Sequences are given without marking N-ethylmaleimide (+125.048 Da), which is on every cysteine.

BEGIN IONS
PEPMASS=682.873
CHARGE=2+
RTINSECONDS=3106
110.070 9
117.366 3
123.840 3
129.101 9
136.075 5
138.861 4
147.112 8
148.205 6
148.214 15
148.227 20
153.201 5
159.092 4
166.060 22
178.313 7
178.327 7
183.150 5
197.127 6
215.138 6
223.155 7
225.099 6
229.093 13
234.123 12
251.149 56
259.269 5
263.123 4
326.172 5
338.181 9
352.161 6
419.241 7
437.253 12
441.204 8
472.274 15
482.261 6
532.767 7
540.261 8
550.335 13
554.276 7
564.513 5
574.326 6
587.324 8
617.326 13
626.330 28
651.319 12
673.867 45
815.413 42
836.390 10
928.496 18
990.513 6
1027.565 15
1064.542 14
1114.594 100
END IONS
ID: IHSVLPEVDVEK 50%; alternatively IHSVIPEVDVEK 50%
Precursor neutral mass: 1363.731 Da
Ions assigned (top candidate):
imm H: 110.070
y1-H2O: 129.101
y1: 147.112
a2: 223.155
internal HS: 225.099
b2: 251.149
internal PEV: 326.172
b3: 338.181
b4-H2O: 419.241
b4: 437.253
internal PEVDV: 540.261
b5: 550.335
y11-H2O^2: 617.326
y11^2: 626.330
p-H2O^2: 673.867
y7: 815.413
y8: 928.496
b9: 990.513
y9: 1027.565
y10: 1114.594

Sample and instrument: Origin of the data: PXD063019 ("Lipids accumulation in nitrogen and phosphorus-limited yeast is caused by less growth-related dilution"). The study covers Yarrowia lipolytica and Rhodotorula toruloides. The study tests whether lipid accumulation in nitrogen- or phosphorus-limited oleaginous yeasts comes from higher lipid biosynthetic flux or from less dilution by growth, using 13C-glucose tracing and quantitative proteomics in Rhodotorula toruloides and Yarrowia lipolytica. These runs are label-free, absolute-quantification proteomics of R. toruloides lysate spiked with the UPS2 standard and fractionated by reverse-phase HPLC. The sample: strain: IFO0880; material: cells; method: label-free data-dependent acquisition, Orbitrap Fusion Lumos. The enzyme used for digestion was trypsin. Fragmentation technique: HCD.